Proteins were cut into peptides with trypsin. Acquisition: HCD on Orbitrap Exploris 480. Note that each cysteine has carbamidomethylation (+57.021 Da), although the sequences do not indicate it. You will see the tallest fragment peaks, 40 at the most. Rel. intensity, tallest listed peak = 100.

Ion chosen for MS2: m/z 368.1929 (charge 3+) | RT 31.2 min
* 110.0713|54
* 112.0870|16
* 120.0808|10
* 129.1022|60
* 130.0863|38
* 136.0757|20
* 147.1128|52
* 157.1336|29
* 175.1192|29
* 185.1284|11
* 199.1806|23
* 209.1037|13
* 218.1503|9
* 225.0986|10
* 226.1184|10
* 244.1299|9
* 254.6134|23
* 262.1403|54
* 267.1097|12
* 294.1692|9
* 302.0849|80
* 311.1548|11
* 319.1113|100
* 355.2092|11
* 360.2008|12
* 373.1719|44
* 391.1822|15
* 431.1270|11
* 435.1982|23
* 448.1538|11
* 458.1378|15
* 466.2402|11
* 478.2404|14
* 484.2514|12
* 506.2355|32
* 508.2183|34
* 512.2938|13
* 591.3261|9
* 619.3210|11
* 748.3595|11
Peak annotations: immonium H at 110.07; immonium R-NH3 at 112.09; y1-H2O at 129.10; y1-NH3 at 130.09; immonium Y at 136.08; y1 at 147.11; y2 at 218.15; y3 at 355.21; b3 at 435.20; y4-H2O at 466.24; a4 at 478.24; y4 at 484.25; b4 at 506.24; a5 at 591.33; b5 at 619.32; b6 at 748.36
Candidate sequences:
1. YRDALEHAK | 99%
Mods: none; Elemental formula: C48H75N15O15; Order not fixed by the main ion series: Y1-D3